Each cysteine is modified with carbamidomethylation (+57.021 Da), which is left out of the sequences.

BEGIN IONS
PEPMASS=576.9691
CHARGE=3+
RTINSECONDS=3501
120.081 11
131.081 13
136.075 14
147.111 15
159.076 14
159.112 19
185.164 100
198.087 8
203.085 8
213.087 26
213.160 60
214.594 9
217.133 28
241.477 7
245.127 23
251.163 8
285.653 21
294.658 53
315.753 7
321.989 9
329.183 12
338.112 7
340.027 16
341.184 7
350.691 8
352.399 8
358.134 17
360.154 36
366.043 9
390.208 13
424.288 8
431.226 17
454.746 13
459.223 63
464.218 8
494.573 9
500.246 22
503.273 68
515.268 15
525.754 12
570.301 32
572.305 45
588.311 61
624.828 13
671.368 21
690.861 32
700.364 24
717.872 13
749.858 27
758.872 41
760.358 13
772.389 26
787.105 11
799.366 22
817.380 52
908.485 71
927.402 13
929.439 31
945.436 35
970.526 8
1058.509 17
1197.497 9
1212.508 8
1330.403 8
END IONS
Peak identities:
Imm-F	120.08
internal TG-CO	131.08
internal TG	159.08
a2	185.16
internal PD	213.09
b2	213.16
y6-H2O²⁺	285.65
y6²⁺	294.66
internal QGGD	358.13
internal PDF	360.15
y4	390.21
internal PDFV	459.22
y10-H2O²⁺	464.22
y6-H2O	570.30
b5	572.31
y6	588.31
b6	671.37
internal PDFVIQ	700.36
y15-H2O²⁺	749.86
y15²⁺	758.87
y8	760.36
y9-H2O	799.37
y9	817.38
y10	945.44
y11	1058.51
Potential peptides:
- VIPDFVIQGGDPTGTGR (0.99)
Modifications: none; Bonds covered: 8 of 16; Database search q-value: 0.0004; Protein's organism: Schizosaccharomyces pombe; Observed mass: 1727.885 Da; Stretches of unproven order: V1-I2, P3-F5, G10-D11, P12-T13, G14-R17

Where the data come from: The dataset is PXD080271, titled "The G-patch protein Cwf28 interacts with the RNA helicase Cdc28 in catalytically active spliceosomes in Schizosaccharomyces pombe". The sample under study is from Schizosaccharomyces pombe. Sample details: strain: h- cwf28-TAP::KanMX4; genotype: Cwf28 C-terminally TAP-tagged; material: tandem affinity purification eluate from cells; treatment: bait: Cwf28-TAP; medium: YE + 5S, 32 °C; extract: tandem affinity purification, tryptic digest. The proteins had been digested by trypsin. Instrument: LTQ Orbitrap Elite, HCD.